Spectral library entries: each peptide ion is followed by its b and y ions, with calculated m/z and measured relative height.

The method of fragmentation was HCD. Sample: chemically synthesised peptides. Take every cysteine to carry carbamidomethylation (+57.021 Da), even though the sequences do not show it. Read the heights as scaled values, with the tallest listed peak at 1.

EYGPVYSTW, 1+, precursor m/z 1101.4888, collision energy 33
205.097	0.54 y1
293.113	0.39 b2
306.145	1.00 y2
350.135	0.26 b3
393.177	0.10 y3
546.256	0.54 b5
556.240	0.18 y4
709.319	0.16 b6
752.361	0.16 y6
796.351	0.03 b7
809.383	0.08 y7

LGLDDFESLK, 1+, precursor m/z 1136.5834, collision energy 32
147.113	0.07 y1
171.113	0.03 b2
260.197	0.05 y2
347.229	0.48 y3
399.224	0.13 b4
476.271	0.56 y4
514.251	0.20 b5
623.340	1.00 y5
661.319	0.15 b6
738.367	0.74 y6
790.362	0.32 b7
853.394	0.22 y7
877.394	0.42 b8
966.478	0.17 y8
990.478	0.26 b9
1023.499	0.16 y9

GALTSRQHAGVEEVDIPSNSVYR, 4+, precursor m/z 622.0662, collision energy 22
338.182	0.01 y2
411.709	0.68 y7 2+
437.251	0.01 y3
446.225	0.01 b13 3+
468.251	0.03 y8 2+
479.248	0.01 b14 3+
517.590	0.05 b15 3+
524.283	0.03 y4
539.791	0.01 b11 2+
604.313	0.02 b12 2+
616.646	0.03 b18 3+
638.326	0.04 y5
668.834	0.11 b13 2+
683.671	0.01 b20 3+
718.368	0.06 b14 2+
725.358	0.07 y6
775.882	1.00 b15 2+
822.410	0.41 y7
832.424	0.52 b16 2+